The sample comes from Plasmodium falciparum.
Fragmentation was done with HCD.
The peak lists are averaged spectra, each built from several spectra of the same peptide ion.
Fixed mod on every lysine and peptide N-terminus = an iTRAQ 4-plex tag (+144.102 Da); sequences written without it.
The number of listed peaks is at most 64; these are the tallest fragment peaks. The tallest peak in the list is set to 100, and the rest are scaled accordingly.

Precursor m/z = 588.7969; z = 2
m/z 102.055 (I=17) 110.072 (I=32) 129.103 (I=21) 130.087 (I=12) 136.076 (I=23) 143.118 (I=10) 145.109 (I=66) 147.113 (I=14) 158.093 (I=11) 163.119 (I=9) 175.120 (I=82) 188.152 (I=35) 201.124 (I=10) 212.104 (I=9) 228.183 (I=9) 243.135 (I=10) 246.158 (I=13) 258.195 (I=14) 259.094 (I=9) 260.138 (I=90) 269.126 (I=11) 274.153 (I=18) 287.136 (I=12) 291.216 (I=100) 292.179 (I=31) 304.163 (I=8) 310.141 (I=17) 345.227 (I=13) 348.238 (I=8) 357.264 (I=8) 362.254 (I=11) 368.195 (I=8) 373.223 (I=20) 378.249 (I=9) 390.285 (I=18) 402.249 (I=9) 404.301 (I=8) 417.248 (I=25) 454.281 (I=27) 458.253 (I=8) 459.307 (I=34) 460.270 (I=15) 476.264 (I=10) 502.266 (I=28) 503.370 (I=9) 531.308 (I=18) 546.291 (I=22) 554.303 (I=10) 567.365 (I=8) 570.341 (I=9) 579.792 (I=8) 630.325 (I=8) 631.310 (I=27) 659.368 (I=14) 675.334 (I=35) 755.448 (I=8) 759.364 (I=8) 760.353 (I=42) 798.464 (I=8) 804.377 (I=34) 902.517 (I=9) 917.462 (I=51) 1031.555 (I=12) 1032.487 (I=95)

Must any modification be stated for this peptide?
No, nothing to report.

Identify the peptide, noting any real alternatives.
DLEEELER (secure)

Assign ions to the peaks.
  102.055 Imm-E
  145.109 intact tag
  158.093 y1-NH3+
  175.120 y1+
  260.138 b1+
  287.136 y2-NH3+
  304.163 y2+
  345.227 a2+
  373.223 b2+
  417.248 y3+
  502.266 b3+
  546.291 y4+
  579.792 p-H2O++
  631.310 b4+
  675.334 y5+
  760.353 b5+
  804.377 y6+
  917.462 y7+